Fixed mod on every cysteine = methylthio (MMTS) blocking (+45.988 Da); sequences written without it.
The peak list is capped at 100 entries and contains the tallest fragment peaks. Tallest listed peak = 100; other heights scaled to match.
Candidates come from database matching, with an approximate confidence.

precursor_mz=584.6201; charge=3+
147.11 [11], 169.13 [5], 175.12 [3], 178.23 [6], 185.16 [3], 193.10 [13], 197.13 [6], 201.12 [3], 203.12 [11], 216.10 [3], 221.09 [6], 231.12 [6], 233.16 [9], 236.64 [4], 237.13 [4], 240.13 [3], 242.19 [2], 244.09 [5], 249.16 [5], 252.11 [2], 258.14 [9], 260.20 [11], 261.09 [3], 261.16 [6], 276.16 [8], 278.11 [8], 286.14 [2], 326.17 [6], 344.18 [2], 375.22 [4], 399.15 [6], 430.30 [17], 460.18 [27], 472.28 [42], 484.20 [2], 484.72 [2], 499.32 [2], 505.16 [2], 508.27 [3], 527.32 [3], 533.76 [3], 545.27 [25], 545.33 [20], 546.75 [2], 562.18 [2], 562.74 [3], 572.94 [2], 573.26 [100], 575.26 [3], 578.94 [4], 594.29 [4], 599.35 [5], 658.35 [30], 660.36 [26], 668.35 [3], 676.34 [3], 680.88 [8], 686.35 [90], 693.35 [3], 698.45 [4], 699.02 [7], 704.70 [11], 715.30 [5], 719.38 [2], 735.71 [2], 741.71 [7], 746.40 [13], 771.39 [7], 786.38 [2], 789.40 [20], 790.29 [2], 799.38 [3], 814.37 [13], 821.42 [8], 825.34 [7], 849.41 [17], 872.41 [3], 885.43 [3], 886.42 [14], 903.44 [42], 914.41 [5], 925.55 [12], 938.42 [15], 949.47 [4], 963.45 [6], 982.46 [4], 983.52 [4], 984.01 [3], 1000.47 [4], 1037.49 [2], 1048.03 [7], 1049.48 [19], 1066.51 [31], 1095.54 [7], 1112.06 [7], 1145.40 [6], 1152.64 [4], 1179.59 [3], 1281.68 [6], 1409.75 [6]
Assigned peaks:
147.11: y1
260.20: y2
430.30: y4
545.33: y5
660.36: y6
789.40: y7
903.44: y8
1066.51: y9
533.76: y9²⁺
1179.59: y10
460.18: b4
573.26: b5
686.35: b6
849.41: b7
963.45: b8
546.75: b9²⁺
242.19: y2-H2O
771.39: y7-H2O
885.43: y8-H2O
886.42: y8-NH3
1049.48: y9-NH3
545.27: a5
658.35: a6
821.42: a7
578.94: parent-NH3³⁺
216.10: internal NE-CO
244.09: internal NE
278.11: internal YN
286.14: internal N(deam)GI
Interpretation: RGPCIIYNEDN(deam)GIIK
How sure: confident, 99%
Modifications: deamidation on N11
Precursor mass error: +0.1 ppm
Share of listed intensity explained: 58%
Backbone bonds with an ion: 10 of 14
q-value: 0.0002
Protein's organism: Mus musculus

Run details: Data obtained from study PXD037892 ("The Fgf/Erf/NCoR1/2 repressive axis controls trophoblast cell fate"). The sample under study is from Mus musculus. Anti-FLAG M2 co-immunoprecipitation from nuclear extracts of Tbl1x-3xFlag trophoblast stem cells; on-bead trypsin/LysC digestion; nano RSLC coupled to Orbitrap Fusion Lumos or Q Exactive HF. Experimental condition: strain: TSGFP trophoblast stem cell line; material: trophoblast stem cells; genotype: Tbl1x-3xFlag overexpression; treatment: PD0325901; dose: 3 µM; extract: anti-FLAG co-immunoprecipitation of nuclear extract, on-bead digest; method: Orbitrap Fusion Lumos. Proteolysis: trypsin. Fragmentation: HCD.